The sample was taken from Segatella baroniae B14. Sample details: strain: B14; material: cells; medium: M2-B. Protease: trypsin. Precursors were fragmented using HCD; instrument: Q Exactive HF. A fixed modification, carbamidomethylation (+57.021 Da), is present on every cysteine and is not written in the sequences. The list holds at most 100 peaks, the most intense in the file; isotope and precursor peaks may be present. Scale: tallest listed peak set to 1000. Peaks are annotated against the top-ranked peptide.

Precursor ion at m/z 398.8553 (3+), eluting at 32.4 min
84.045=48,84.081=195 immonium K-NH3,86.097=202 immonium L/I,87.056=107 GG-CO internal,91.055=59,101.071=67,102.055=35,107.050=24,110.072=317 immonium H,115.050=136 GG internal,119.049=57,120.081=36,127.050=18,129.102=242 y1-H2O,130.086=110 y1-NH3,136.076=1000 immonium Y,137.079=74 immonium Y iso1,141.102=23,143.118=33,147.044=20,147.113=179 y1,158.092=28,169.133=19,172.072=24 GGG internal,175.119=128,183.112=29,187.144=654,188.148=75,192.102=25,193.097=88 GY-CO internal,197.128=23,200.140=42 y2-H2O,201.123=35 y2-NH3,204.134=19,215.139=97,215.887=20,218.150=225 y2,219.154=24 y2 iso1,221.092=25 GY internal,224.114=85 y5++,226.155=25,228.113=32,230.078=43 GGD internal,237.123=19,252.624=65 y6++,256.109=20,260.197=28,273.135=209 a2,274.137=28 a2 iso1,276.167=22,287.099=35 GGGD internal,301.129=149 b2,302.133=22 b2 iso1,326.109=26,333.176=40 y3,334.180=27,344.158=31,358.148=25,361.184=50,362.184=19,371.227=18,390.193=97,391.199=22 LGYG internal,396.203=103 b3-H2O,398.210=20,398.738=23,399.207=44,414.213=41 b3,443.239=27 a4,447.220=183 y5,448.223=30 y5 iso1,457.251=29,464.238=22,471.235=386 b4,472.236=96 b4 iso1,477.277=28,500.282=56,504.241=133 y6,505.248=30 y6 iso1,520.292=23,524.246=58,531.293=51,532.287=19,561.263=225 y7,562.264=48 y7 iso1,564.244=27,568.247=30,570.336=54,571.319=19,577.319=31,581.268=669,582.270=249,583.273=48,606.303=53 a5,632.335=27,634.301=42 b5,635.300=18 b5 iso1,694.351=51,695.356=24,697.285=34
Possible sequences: {"HYLGYGGGGDAK": "99%"}
PTMs: none; Elemental formula: C53H75N15O17; Precursor error: -2.1 ppm; Matched intensity: 59%; Bond coverage: 9 of 11; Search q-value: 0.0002; From protein: Xyl3B (PBR_0906, D5KJA4); Residues: 215-226